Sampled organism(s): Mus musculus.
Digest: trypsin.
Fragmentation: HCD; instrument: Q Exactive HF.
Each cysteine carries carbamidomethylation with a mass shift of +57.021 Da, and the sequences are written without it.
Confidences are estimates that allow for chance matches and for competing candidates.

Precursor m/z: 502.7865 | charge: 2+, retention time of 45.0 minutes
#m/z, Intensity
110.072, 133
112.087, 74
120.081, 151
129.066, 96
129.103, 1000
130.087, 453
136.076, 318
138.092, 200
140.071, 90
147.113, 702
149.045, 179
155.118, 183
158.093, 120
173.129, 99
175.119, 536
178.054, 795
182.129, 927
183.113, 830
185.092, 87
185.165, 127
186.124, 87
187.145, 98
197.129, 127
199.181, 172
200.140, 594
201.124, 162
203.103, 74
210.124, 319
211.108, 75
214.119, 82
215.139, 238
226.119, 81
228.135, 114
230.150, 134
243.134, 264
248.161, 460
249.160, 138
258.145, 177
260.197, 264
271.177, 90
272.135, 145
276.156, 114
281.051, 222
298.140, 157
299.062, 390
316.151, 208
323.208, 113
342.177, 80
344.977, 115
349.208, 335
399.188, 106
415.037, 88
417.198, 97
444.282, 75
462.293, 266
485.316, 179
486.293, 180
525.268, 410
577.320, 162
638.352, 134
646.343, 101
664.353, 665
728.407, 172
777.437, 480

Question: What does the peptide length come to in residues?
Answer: 9 residues in total.

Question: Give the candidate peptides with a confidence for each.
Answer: {"QVLSDLTTK": "99%"}

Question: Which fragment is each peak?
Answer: 147.11 y1, 248.16 y2, 349.21 y3, 462.29 y4, 577.32 y5, 664.35 y6, 777.44 y7, 228.14 b2, 129.10 y1-H2O, 130.09 y1-NH3, 230.15 y2-H2O, 444.28 y4-H2O, 646.34 y6-H2O, 210.12 b2-H2O, 211.11 b2-NH3, 323.21 b3-H2O, 525.27 b5-H2O, 638.35 b6-H2O, 200.14 a2, 298.14 internal-LSD-H2O, 316.15 internal-LSD, 417.20 internal-SDLT

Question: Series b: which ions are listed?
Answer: b2.